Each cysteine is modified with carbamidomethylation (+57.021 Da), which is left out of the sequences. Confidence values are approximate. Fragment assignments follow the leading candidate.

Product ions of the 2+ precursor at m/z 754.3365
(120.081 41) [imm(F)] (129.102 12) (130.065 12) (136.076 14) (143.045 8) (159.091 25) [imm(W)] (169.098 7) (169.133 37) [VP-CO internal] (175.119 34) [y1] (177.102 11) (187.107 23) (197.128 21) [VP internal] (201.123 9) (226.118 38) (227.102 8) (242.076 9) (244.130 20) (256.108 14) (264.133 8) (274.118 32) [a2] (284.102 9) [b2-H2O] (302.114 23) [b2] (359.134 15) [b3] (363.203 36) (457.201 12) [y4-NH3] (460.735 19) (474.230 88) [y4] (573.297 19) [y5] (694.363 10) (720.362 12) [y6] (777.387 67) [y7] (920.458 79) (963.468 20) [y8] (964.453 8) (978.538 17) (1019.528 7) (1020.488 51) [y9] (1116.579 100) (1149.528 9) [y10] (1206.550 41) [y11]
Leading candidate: N[Deamidated]WGEGWGFVPSDR - 0.98
Elemental formula: C69H90N18O21
Monoisotopic mass: 1506.6528 Da
Mass error: +3.7 ppm
Bond coverage: 9 of 12
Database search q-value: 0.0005
Order not shown by the fragments: N1-W2, P10-D12

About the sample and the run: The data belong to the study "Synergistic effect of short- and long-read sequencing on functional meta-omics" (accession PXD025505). Sample conditions: organism: human gut metagenome; material: feces; clinical group: healthy; extract: protein fraction from sequential DNA/RNA/protein extraction, in-gel tryptic digest. Protease used: trypsin. MS used: Q Exactive HF.